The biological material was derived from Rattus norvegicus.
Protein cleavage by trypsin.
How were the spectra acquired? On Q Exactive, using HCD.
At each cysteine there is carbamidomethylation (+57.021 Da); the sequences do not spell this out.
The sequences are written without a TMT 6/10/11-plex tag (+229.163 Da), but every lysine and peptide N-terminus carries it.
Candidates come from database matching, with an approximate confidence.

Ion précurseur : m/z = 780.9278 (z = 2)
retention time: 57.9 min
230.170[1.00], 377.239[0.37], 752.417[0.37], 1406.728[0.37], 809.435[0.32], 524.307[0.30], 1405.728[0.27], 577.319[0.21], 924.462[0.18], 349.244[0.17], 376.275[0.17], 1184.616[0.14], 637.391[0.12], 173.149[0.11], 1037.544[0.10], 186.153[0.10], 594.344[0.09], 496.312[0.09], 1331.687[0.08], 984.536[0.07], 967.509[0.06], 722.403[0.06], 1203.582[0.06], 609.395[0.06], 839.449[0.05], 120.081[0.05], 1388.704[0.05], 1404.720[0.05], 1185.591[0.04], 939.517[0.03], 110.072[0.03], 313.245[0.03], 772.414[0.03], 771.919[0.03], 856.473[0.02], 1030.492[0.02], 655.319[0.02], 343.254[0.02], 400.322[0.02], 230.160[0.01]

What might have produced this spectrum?
FFIDSQW(+31.99)K
P(correct): 90%

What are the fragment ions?
| m/z | ion |
|---|---|
| 376.28 | y1 |
| 594.34 | y2 |
| 722.40 | y3 |
| 809.44 | y4 |
| 924.46 | y5 |
| 1037.54 | y6 |
| 1184.62 | y7 |
| 377.24 | b1 |
| 524.31 | b2 |
| 637.39 | b3 |
| 752.42 | b4 |
| 839.45 | b5 |
| 967.51 | b6 |
| 577.32 | y2-NH3 |
| 349.24 | a1 |
| 496.31 | a2 |
| 609.40 | a3 |
| 939.52 | a6 |
| 771.92 | prec-H2O++ |
| 772.41 | prec-NH3++ |
| 120.08 | Imm-F |
| 230.17 | whole tag |

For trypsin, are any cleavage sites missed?
No, none.

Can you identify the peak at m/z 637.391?
Assignment for m/z 637.391: b3, i.e. the first 3 residues (FFI), charge 1+.

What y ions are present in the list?
y1, y2, y3, y4, y5, y6 and y7.

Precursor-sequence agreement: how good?
Calc. m/z 780.9268, error +1.3 ppm.